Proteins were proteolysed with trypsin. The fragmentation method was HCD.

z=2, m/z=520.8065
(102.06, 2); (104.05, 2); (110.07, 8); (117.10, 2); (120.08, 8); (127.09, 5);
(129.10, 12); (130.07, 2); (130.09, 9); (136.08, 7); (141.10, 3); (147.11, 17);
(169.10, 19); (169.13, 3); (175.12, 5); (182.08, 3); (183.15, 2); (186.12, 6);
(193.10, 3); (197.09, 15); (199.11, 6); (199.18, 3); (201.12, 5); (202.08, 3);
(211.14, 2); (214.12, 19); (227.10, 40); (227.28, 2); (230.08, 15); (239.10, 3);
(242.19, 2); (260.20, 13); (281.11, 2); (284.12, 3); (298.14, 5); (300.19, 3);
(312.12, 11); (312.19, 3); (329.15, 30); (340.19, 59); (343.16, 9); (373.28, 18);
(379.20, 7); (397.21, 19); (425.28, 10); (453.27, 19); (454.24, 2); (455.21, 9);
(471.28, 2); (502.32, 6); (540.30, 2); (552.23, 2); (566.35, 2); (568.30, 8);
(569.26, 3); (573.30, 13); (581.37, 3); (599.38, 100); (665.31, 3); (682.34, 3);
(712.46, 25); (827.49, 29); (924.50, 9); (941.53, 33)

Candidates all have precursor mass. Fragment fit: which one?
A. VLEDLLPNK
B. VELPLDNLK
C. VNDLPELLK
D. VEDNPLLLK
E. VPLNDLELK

C
b and y ions with a match: 2 for A, 3 for B, 11 for C, 4 for D and 4 for E.

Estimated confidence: high
Annotation:
102.06	Imm-E
129.10	y1-18
130.09	y1-17
147.11	y1
183.15	internal LP-28
186.12	a2
197.09	b2-17
199.11	internal PE-28
202.08	internal ND-28
211.14	internal LP
214.12	b2
227.10	internal PE
230.08	internal ND
242.19	y2-18
260.20	y2
300.19	y5^2
312.12	b3-17
329.15	b3
340.19	internal LPE
343.16	internal NDL
373.28	y3
453.27	internal LPEL
455.21	internal DLPE
502.32	y4
581.37	y5-18
599.38	y5
712.46	y6
827.49	y7
924.50	y8-17
941.53	y8